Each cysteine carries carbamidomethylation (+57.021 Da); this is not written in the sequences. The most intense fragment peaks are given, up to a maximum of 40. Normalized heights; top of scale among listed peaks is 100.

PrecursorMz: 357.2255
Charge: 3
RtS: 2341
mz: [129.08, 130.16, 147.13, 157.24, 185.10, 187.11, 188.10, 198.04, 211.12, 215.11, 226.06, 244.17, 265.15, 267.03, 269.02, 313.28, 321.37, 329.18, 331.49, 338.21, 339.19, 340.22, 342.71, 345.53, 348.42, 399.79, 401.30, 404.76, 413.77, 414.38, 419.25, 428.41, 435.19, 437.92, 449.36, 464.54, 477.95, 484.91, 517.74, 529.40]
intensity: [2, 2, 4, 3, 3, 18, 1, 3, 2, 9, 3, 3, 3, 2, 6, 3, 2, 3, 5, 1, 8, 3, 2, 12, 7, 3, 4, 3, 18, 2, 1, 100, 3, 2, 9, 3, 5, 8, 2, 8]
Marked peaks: 147.13 -> y1, 244.17 -> y2, 428.41 -> y8++, 484.91 -> y9++, 215.11 -> b2, 413.77 -> b8++, 187.11 -> a2
Peptide candidates:
1. TIQAVLTVPK: 70%
Measured neutral mass: 1068.655 Da

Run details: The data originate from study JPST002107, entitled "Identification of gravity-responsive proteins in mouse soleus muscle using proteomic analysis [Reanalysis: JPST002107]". This one is from Mus musculus. Protease: trypsin. Instrument = LTQ Orbitrap Elite; fragmentation = CID. Low-resolution MS/MS; allow 0.5 m/z on fragment masses.